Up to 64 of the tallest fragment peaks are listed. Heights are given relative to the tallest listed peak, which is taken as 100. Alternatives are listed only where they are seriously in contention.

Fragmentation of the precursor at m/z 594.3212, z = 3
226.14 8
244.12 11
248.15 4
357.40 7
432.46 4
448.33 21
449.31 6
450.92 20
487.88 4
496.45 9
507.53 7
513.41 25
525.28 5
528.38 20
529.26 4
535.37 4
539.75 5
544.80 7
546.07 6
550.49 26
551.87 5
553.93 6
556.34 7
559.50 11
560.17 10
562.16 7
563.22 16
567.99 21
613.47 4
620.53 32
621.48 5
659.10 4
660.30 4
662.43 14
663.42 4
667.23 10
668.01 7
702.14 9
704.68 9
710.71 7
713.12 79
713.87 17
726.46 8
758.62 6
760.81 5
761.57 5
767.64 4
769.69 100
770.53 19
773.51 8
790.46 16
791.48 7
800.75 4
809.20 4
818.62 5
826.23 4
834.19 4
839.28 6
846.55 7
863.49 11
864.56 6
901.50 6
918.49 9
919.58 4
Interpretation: NEIK[+57.0215]ALHQQVDSLTK - favoured, 70%
Precursor neutral mass: 1779.942 Da
Fragment annotation:
226.14 b(2)-H2O
244.12 b(2)
248.15 y(2)
432.46 b(7)²⁺
448.33 y(4)
449.31 y(4) iso1
450.92 y(8)-H2O²⁺
496.45 b(8)²⁺
513.41 y(13)³⁺
525.28 b(4)-NH3
528.38 y(9)²⁺
560.17 b(9)²⁺
563.22 y(5)
613.47 b(5)
620.53 y(11)²⁺
662.43 y(6)
663.42 y(6) iso1
667.23 b(11)²⁺
713.12 y(12)²⁺
726.46 b(6)
769.69 y(13)²⁺
790.46 y(7)
791.48 y(7) iso1
863.49 b(7)
864.56 b(7) iso1
918.49 y(8)
919.58 y(8) iso1

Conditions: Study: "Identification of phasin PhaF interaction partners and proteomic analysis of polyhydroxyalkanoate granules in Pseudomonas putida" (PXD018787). The analysed material came from Pseudomonas putida KT2440. Protein cleavage by trypsin. Which instrument and fragmentation? LTQ Orbitrap Velos and CID. Low-resolution MS/MS; allow 0.5 m/z on fragment masses.